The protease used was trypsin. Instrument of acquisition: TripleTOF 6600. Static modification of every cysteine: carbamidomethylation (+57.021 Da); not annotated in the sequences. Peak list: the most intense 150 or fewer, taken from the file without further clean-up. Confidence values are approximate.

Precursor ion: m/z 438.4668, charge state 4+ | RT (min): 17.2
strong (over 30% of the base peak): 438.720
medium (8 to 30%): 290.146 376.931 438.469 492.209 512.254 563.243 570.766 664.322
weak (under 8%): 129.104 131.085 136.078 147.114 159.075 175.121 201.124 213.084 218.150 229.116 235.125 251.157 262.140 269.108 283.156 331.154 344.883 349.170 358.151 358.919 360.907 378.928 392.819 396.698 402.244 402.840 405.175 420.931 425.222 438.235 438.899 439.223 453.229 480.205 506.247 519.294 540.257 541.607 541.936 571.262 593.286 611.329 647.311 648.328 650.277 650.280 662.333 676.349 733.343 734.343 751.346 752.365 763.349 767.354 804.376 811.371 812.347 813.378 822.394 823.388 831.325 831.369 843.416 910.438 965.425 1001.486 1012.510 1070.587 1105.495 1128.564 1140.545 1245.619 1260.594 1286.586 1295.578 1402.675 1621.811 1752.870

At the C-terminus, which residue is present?
Lysine, K.

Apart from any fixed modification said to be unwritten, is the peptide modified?
Yes. Reportable: acetylation on the N-terminus.

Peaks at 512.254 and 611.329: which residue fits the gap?
The step is 99.075; valine (V) has residue mass 99.068 and matches it.

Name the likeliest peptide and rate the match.
(ac)-STEKERETHVYMAK 99%

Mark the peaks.
147.114 y1, 218.150 y2, 512.254 y4, 611.329 y5, 425.222 y7 2+, 1621.811 y13, 1140.545 b9, 570.766 b9 2+, 1402.675 b11, 767.354 b12 2+, 129.104 y1-H2O, 201.124 y2-NH3, 1245.619 y10-H2O, 752.365 y12-NH3 2+, 213.084 b2-H2O, 438.469 prec 4+, 136.078 Y immonium